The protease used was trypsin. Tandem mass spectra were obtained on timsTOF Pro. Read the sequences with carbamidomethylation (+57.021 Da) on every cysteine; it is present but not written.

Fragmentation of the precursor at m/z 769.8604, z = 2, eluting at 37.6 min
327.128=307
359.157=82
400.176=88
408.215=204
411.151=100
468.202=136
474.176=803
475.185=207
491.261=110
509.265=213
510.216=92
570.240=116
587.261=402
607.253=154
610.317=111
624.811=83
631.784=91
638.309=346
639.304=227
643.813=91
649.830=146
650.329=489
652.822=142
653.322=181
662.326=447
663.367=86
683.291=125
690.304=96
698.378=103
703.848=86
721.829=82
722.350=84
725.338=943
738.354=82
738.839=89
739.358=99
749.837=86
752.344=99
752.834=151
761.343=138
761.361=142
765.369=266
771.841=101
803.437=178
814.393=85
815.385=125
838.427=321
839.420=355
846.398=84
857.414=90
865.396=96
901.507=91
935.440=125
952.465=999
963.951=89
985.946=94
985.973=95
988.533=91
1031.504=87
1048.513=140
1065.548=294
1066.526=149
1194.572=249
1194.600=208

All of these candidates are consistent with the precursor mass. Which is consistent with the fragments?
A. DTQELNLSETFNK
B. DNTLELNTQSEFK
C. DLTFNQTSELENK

Option: A; peptide: DTQELNLSETFNK. The b and y ions that match come to 10 for A, 2 for B and 0 for C.

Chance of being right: 99%
What each peak is: 327.128 b3-18, 408.215 y3, 474.176 b4, 491.261 y4-18, 509.265 y4, 570.240 b5-17, 587.261 b5, 638.309 y5, 652.822 y11-18^2, 653.322 y11-17^2, 683.291 b6-18, 703.848 y12-17^2, 725.338 y6, 761.361 p-17^2, 814.393 b7, 838.427 y7, 935.440 y8-17, 952.465 y8, 1048.513 y9-17, 1065.548 y9, 1194.600 y10